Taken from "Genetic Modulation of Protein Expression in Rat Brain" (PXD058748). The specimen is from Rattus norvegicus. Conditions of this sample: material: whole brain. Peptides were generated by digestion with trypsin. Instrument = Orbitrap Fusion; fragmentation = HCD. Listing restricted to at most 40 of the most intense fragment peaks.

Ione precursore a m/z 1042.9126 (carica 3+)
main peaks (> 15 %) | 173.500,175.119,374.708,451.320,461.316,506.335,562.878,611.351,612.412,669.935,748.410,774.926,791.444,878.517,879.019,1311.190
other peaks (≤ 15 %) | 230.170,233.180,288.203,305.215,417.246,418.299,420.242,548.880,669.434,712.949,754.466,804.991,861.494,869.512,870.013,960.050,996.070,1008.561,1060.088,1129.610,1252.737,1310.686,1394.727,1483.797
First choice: [TMTpro]-RPLVLQLVNSTTEYAEFLHC[Carbamidomethyl]K[TMTpro]
Reliability: 0.99
Modifications: a TMTpro tag on the N-terminus, carbamidomethylation on C20 and a TMTpro tag on K21
Calculated monoisotopic mass: 3125.7193 Da
Matched intensity: 58%
Bond coverage: 13 of 20
Source protein: Dynamin-1 (Dnm1, P21575)
Position in protein: 67-87
Protein's organism: Rattus norvegicus
Observed mass: 3125.716 Da
Stretches of unproven order: P2-Q6, T11-E13, A15-E16
Peak assignments: 305.215 = cleaved tag, 374.708 = y(3) 2+, 451.320 = y(1), 461.316 = b(1), 506.335 = b(6) 2+, 562.878 = b(7) 2+, 611.351 = y(2), 612.412 = b(8) 2+, 669.434 = b(9) 2+, 669.935 = b(9) 2+ iso1, 712.949 = b(10) 2+, 748.410 = y(3), 754.466 = b(11)-H2O 2+, 804.991 = b(12)-H2O 2+, 861.494 = y(4), 869.512 = b(13)-H2O 2+, 870.013 = b(13)-NH3 2+, 878.517 = b(13) 2+, 879.019 = b(13) 2+ iso1, 960.050 = b(14) 2+, 1008.561 = y(5), 1060.088 = b(16) 2+